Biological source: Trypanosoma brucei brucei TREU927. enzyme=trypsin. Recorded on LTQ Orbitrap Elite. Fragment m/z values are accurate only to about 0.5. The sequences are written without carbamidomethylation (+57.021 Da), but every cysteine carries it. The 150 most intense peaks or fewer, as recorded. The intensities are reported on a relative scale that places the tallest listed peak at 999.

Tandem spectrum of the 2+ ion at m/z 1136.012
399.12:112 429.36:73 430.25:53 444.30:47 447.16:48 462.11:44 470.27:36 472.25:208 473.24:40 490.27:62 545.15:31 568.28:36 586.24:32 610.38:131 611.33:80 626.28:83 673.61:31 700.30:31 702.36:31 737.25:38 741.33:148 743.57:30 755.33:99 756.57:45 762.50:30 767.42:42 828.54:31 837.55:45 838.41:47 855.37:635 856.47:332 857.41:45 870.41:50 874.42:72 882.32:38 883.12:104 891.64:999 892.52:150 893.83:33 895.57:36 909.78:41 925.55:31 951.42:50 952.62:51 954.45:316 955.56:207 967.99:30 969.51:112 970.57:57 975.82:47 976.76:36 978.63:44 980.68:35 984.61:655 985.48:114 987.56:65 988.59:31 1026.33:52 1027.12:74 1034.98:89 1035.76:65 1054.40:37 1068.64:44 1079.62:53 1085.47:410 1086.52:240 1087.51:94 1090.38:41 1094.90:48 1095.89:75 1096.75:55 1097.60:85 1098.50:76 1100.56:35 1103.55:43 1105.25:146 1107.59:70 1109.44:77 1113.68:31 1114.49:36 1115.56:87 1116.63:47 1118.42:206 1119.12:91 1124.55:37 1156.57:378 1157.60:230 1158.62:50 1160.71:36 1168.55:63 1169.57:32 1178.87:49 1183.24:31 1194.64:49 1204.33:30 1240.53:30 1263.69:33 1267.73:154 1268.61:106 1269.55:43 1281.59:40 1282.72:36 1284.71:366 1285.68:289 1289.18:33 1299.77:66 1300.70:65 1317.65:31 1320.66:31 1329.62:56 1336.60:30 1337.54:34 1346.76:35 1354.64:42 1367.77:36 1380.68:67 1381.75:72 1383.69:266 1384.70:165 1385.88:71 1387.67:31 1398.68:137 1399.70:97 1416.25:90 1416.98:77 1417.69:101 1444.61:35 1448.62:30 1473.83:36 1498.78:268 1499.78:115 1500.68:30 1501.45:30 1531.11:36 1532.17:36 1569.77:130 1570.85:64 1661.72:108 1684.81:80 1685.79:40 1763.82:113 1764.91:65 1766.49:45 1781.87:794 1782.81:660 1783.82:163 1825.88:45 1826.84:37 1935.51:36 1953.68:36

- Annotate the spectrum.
  610.38  y5
741.33  y6 +M
855.37  y7 +N
954.45  y8 +V
1085.47  y9 +M
1156.57  y10 +A
1284.71  y11 +Q
1383.69  y12 +V
1498.78  y13 +D
1569.77  y14 +A
1684.81  y15 +D
1781.87  y16 +P
891.64  y16(2+)
984.61  y17(2+) +W
1034.98  y18(2+) +T
490.27  b4
702.36  b6 +PD
987.56  b9 +ADV
1115.56  b10 +Q
1317.65  b12 +AM
1661.72  b15 +VNM
838.41  y7-NH3
1763.82  y16-H2O
472.25  b4-H2O
755.33  b7-H2O
870.41  b8-H2O
969.51  b9-H2O
1097.60  b10-H2O
1168.55  b11-H2O
1398.68  b13-H2O
473.24  b4-H2O iso1
856.47  y7 iso1
955.56  y8 iso1
970.57  b9-H2O iso1
988.59  b9 iso1
1086.52  y9 iso1
1116.63  b10 iso1
1157.60  y10 iso1
1285.68  y11 iso1
1384.70  y12 iso1
1499.78  y13 iso1
1570.85  y14 iso1
1685.79  y15 iso1
1764.91  y16-H2O iso1
1782.81  y16 iso1

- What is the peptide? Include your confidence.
  TTTWPDADVQAMVNMYQDGK [0.90]

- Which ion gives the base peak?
  Ion y16(2+) is the peak at m/z 891.64: the last 16 residues (PDADVQAMVNMYQDGK), charge 2+.

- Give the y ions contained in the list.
  y5, y6, y7, y8, y9, y10, y11, y12, y13, y14, y15, y16, y17 and y18.

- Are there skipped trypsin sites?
  Missed sites: 0.

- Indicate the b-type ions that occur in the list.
  b4, b6, b9, b10, b12 and b15.